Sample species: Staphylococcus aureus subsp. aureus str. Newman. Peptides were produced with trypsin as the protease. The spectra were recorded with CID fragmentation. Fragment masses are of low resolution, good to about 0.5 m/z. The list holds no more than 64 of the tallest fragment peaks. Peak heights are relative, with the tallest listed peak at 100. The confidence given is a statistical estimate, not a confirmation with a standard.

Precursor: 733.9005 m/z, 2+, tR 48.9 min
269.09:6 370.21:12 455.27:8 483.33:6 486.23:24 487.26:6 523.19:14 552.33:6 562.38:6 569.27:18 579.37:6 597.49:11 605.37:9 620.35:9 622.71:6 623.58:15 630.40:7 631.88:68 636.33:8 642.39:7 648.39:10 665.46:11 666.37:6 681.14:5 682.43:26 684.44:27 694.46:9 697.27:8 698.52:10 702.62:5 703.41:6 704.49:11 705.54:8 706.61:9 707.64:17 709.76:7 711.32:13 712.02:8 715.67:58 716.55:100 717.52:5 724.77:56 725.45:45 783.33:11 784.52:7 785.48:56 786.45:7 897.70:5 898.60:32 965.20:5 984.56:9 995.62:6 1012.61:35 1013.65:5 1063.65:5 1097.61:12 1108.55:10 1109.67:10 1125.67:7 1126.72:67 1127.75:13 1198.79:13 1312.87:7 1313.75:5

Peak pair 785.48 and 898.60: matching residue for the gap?
Gap 113.12: leucine or isoleucine (L/I), residue mass 113.08.

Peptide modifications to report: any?
Yes, this peptide carries a heavy SILAC label on K3 and a heavy SILAC label on K13.

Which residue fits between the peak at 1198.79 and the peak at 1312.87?
gap=114.08; residue=asparagine (N); residue mass=114.04

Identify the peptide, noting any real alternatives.
- GFK[+8.0142]NNLTSNLTNK[+8.0142], probability 99%

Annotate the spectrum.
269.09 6 y2
370.21 12 y3
455.27 8 b4
483.33 6 y4
486.23 24 unknown
487.26 6 unknown
523.19 14 unknown
552.33 6 b5-NH3
562.38 6 unknown
569.27 18 b5
579.37 6 y5-H2O
597.49 11 y5
605.37 9 unknown
620.35 9 unknown
622.71 6 unknown
623.58 15 unknown
630.40 7 unknown
631.88 68 y11++
636.33 8 unknown
642.39 7 unknown
648.39 10 unknown
665.46 11 b6-NH3
666.37 6 unknown
681.14 5 unknown
682.43 26 b6
684.44 27 y6
694.46 9 unknown
697.27 8 unknown
698.52 10 unknown
702.62 5 unknown
703.41 6 unknown
704.49 11 unknown
705.54 8 unknown
706.61 9 unknown
707.64 17 unknown
709.76 7 unknown
711.32 13 unknown
712.02 8 unknown
715.67 58 unknown
716.55 100 unknown
717.52 5 unknown
724.77 56 precursor-H2O++
725.45 45 unknown
783.33 11 b7
784.52 7 b7 isotope
785.48 56 y7
786.45 7 y7 isotope
897.70 5 unknown
898.60 32 y8
965.20 5 unknown
984.56 9 b9
995.62 6 y9-NH3
1012.61 35 y9
1013.65 5 y9 isotope
1063.65 5 unknown
1097.61 12 b10
1108.55 10 y10-H2O
1109.67 10 unknown
1125.67 7 unknown
1126.72 67 y10
1127.75 13 y10 isotope
1198.79 13 b11
1312.87 7 b12
1313.75 5 b12 isotope

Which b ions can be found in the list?
b4, b5, b6, b7, b9, b10, b11 and b12.

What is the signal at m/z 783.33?
m/z 783.33 is identified as b7, representing the first 7 residues (GFKNNLT), charge 1+.